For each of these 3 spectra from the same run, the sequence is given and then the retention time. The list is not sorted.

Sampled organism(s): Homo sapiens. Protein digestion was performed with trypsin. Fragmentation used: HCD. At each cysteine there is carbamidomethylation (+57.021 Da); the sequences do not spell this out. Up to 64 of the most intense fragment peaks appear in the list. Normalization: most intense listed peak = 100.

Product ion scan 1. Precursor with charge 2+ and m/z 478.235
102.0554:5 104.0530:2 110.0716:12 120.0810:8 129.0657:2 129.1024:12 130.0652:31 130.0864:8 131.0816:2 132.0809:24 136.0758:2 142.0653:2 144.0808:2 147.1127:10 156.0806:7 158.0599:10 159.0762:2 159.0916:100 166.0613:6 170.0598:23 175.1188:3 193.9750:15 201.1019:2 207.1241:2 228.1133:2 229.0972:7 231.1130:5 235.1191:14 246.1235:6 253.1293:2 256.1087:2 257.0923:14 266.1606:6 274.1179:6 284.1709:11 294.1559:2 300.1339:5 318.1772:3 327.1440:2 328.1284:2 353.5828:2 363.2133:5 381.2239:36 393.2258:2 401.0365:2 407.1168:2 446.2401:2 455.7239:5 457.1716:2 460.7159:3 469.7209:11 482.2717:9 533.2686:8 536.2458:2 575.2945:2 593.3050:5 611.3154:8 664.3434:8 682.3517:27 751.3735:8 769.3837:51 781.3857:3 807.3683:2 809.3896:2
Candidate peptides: {"WSAETPHK": "99%"}
Peaks accounted for:
| m/z | ion |
|---|---|
| 147.1127 | y1 |
| 284.1709 | y2 |
| 381.2239 | y3 |
| 482.2717 | y4 |
| 611.3154 | y5 |
| 682.3517 | y6 |
| 769.3837 | y7 |
| 274.1179 | b2 |
| 129.1024 | y1-H2O |
| 130.0864 | y1-NH3 |
| 266.1606 | y2-H2O |
| 363.2133 | y3-H2O |
| 593.3050 | y5-H2O |
| 664.3434 | y6-H2O |
| 751.3735 | y7-H2O |
| 256.1087 | b2-H2O |
| 327.1440 | b3-H2O |
| 246.1235 | a2 |
| 469.7209 | precursor-NH3^2+ |
| 131.0816 | int SA-CO |
| 159.0762 | int SA |
| 207.1241 | int PH-CO |
| 235.1191 | int PH |
| 102.0554 | imm. E |
| 110.0716 | imm. H |
| 159.0916 | imm. W |
Eluted at 24.2 min

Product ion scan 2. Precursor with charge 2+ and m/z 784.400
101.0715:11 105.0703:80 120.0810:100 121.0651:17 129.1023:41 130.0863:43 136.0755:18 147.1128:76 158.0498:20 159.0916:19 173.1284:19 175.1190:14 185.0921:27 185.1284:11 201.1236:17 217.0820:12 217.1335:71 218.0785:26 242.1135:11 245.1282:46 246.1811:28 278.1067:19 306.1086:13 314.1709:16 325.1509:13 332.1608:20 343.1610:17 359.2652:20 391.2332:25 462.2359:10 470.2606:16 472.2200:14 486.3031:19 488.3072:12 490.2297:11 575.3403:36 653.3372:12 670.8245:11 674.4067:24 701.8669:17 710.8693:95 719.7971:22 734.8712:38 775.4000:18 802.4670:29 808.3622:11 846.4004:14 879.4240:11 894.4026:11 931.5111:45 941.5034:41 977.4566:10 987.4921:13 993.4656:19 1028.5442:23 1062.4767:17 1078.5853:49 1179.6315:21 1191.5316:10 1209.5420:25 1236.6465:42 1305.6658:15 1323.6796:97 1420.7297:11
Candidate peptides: {"FPSGTFEQVSQ(deam)LVK": "99%"}
Peaks accounted for:
| m/z | ion |
|---|---|
| 147.1128 | y1 |
| 246.1811 | y2 |
| 359.2652 | y3 |
| 488.3072 | y4 |
| 575.3403 | y5 |
| 674.4067 | y6 |
| 802.4670 | y7 |
| 931.5111 | y8 |
| 1078.5853 | y9 |
| 1179.6315 | y10 |
| 1236.6465 | y11 |
| 1323.6796 | y12 |
| 1420.7297 | y13 |
| 710.8693 | y13^2+ |
| 245.1282 | b2 |
| 332.1608 | b3 |
| 490.2297 | b5 |
| 894.4026 | b8 |
| 993.4656 | b9 |
| 1209.5420 | b11 |
| 129.1023 | y1-H2O |
| 130.0863 | y1-NH3 |
| 1305.6658 | y12-H2O |
| 653.3372 | y12-H2O^2+ |
| 701.8669 | y13-H2O^2+ |
| 472.2200 | b5-H2O |
| 1191.5316 | b11-H2O |
| 217.1335 | a2 |
| 462.2359 | a5 |
| 775.4000 | precursor-H2O^2+ |
| 185.0921 | int PS |
| 217.0820 | int SQ(deam) |
| 242.1135 | int PSG |
| 343.1610 | int PSGT |
| 101.0715 | imm. Q |
| 120.0810 | imm. F |
Eluted at 94.1 min

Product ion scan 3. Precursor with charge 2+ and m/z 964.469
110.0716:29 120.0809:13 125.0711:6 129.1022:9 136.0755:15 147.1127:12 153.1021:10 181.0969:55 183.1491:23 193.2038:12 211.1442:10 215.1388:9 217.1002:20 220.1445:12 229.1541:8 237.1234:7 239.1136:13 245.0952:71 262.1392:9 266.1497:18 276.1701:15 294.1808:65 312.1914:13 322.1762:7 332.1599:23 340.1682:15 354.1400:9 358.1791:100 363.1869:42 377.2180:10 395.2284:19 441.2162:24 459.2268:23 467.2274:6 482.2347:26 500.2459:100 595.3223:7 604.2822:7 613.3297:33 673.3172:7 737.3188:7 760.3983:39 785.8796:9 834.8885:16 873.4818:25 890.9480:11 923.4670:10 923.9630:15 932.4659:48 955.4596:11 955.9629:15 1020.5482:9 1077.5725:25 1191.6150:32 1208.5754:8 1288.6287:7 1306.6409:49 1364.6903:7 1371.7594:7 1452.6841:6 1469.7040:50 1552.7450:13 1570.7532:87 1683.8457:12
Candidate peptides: {"M(ox)PITYDNGFLFIHTDK": "99%"}
Peaks accounted for:
| m/z | ion |
|---|---|
| 147.1127 | y1 |
| 262.1392 | y2 |
| 363.1869 | y3 |
| 500.2459 | y4 |
| 613.3297 | y5 |
| 760.3983 | y6 |
| 873.4818 | y7 |
| 1020.5482 | y8 |
| 1077.5725 | y9 |
| 1191.6150 | y10 |
| 1306.6409 | y11 |
| 1469.7040 | y12 |
| 1570.7532 | y13 |
| 785.8796 | y13^2+ |
| 1683.8457 | y14 |
| 890.9480 | y15^2+ |
| 245.0952 | b2 |
| 358.1791 | b3 |
| 459.2268 | b4 |
| 737.3188 | b6 |
| 129.1022 | y1-H2O |
| 482.2347 | y4-H2O |
| 595.3223 | y5-H2O |
| 1288.6287 | y11-H2O |
| 1452.6841 | y12-NH3 |
| 1552.7450 | y13-H2O |
| 181.0969 | b2-CH4SO |
| 294.1808 | b3-CH4SO |
| 340.1682 | b3-H2O |
| 395.2284 | b4-CH4SO |
| 441.2162 | b4-H2O |
| 604.2822 | b5-H2O |
| 673.3172 | b6-CH4SO |
| 1364.6903 | b12-CH4SO |
| 217.1002 | a2 |
| 932.4659 | precursor-CH4SO^2+ |
| 955.4596 | precursor-H2O^2+ |
| 183.1491 | int PI-CO |
| 211.1442 | int PI |
| 215.1388 | int IT |
| 239.1136 | int HT |
| 312.1914 | int PIT |
| 354.1400 | int HTD |
| 467.2274 | int IHTD |
| 110.0716 | imm. H |
| 120.0809 | imm. F |
| 136.0755 | imm. Y |
| 955.9629 | precursor-H2O^2+ isotope |
Eluted at 92.2 min